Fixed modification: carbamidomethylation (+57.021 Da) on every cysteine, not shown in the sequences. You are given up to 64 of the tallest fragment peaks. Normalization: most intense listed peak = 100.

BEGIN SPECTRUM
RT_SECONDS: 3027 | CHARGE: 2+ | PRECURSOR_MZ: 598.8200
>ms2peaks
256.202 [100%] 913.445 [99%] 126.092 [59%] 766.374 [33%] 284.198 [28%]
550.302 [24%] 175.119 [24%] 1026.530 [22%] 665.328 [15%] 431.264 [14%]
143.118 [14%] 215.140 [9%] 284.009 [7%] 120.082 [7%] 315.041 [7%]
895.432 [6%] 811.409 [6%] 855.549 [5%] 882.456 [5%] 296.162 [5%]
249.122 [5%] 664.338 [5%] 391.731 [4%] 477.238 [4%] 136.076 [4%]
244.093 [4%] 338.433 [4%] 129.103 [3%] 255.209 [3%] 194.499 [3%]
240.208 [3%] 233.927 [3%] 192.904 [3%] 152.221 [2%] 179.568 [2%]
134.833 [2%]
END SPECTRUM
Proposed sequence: [Acetyl]-KLFTDLFDR
How sure: very likely, 85%
Could also be: K[Acetyl]LFTDLFDR, long shot, 10%
Matched intensity: 72%; Cleavages seen: 6 of 8; Observed mass: 1195.625 Da
Annotated peaks for the first candidate: {"175.119": "y1", "550.302": "y4", "665.328": "y5", "766.374": "y6", "913.445": "y7", "1026.530": "y8", "284.198": "b2", "431.264": "b3", "895.432": "y7-H2O", "143.118": "a1", "256.202": "a2", "477.238": "internal-LFTD", "120.082": "imm F"}

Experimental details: Species of origin: Homo sapiens. Digestion enzyme: trypsin. MS2 fragmentation method: HCD.